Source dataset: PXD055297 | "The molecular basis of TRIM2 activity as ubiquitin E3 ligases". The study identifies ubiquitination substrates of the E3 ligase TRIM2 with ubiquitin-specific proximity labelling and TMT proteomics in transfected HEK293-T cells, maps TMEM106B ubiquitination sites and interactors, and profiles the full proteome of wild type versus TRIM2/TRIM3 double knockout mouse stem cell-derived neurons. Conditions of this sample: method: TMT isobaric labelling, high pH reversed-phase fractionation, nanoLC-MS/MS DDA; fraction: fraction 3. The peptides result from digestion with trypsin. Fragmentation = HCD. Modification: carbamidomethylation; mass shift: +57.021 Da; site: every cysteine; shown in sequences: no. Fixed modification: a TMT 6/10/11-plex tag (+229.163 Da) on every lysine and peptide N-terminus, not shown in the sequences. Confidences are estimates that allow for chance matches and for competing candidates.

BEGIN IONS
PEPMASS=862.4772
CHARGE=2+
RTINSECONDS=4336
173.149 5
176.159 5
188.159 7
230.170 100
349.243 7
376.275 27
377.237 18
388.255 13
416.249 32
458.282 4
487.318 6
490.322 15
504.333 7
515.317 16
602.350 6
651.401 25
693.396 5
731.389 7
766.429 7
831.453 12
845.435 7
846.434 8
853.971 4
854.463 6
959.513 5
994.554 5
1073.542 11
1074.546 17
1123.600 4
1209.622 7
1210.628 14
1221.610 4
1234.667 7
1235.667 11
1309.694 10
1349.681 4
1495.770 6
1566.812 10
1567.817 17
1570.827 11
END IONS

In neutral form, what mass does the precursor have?
In daltons, 1722.940, from (m/z − 1.00728) × 2.

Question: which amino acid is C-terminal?
K, lysine.

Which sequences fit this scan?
{"WVSENLDFQK": "99%"}

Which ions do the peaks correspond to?
230.170  intact tag
376.275  y1
388.255  a1
416.249  b1
487.318  a2
504.333  y2
515.317  b2
602.350  b3
651.401  y3
731.389  b4
766.429  y4
845.435  b5
1073.542  b7
1209.622  y8